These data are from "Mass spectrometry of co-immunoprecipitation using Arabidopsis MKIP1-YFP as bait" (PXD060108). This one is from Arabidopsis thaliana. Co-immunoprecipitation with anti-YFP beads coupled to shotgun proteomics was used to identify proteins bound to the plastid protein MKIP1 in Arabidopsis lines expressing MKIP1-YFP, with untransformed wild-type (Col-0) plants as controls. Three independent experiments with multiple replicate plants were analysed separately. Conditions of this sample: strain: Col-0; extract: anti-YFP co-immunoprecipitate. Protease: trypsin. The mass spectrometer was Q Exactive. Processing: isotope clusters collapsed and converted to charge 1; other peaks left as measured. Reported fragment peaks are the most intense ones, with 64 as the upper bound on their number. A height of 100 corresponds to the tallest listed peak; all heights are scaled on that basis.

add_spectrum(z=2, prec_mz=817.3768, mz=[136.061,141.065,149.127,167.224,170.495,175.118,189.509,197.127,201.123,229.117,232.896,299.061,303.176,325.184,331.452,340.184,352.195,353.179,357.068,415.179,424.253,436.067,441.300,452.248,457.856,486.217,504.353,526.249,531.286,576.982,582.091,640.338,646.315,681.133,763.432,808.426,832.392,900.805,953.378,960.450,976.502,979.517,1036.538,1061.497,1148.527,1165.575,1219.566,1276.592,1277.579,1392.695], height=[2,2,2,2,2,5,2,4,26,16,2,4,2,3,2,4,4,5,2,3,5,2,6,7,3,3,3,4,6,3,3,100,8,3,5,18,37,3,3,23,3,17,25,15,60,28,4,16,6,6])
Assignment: DIEGASTQWDDIQR
ID confidence: 99%
Chemical formula: C68H104N20O27
Mass error: +0.7 ppm
Backbone bonds with an ion: 11 of 13
Marked peaks: 175.118: y1, 201.123: a2, 229.117: b2, 303.176: y2, 415.179: b4, 486.217: b5, 531.286: y4, 646.315: y5, 832.392: y6, 960.450: y7, 1061.497: y8, 1148.527: y9, 1219.566: y10, 1276.592: y11